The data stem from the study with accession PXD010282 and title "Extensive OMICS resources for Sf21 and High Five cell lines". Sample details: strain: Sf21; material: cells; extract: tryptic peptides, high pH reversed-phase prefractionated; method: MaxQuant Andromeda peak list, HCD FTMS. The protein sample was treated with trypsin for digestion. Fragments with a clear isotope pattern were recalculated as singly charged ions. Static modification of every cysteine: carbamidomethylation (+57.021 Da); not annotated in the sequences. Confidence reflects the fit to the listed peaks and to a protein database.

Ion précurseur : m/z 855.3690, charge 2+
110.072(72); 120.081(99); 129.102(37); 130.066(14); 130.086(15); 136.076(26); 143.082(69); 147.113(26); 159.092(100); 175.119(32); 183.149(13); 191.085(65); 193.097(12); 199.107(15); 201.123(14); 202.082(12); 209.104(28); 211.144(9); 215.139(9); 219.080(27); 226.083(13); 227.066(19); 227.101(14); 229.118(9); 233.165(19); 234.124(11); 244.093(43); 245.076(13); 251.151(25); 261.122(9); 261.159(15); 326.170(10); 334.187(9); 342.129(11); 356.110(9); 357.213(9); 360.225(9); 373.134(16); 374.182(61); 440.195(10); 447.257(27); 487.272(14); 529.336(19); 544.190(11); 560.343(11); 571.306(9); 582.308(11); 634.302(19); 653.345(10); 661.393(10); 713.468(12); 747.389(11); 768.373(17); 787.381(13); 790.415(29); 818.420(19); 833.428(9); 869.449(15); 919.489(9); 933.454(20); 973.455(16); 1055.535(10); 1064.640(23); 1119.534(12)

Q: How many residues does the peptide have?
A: Number of residues: 14.

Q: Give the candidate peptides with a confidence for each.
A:
1) SMQDEWDALM[Oxidation]LHAF - confident, 99%

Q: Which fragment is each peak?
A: 110.072 [imm H], 120.081 [imm F], 159.092 [imm W], 191.085 [a2], 219.080 [b2], 373.134 [QDE internal], 374.182 [y3], 487.272 [y4], 634.302 [y5], 747.389 [y6], 818.420 [y7], 869.449 [y8-64], 933.454 [y8], 1055.535 [y9-64], 1119.534 [y9]

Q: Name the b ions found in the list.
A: b2.

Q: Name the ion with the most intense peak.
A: The ion imm W accounts for m/z 159.092: the immonium ion of tryptophan.